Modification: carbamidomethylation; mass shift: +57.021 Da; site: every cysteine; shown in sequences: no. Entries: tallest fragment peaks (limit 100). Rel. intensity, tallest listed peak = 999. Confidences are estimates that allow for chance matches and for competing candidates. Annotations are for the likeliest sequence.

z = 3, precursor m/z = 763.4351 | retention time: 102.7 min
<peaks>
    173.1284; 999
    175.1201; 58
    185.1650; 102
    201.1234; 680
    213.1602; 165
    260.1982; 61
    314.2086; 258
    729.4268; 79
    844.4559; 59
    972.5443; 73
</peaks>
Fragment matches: y(1) (175.12) | y(6) (729.43) | y(7) (844.46) | y(8) (972.54) | b(2) (201.12) | b(3) (314.21) | a(2) (173.13) | internal VL-CO (185.17) | internal VL (213.16)
First choice: TVLVTPYDKSVLKDIEQAIR
Posterior probability: 90%
Other possibilities: none
Modifications: none | Calculated monoisotopic mass: 2287.2787 Da | Intensity explained: 98% | Cleavages seen: 6 of 19 | Order not shown by the fragments: T1-V2, V4-L12, I15-I19

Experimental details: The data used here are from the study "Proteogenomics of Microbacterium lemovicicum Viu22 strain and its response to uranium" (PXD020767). Origin (species): Microbacterium sp. LEw-1055. Sample conditions: strain: Viu22. enzyme=trypsin. The measurements were made on Q Exactive HF.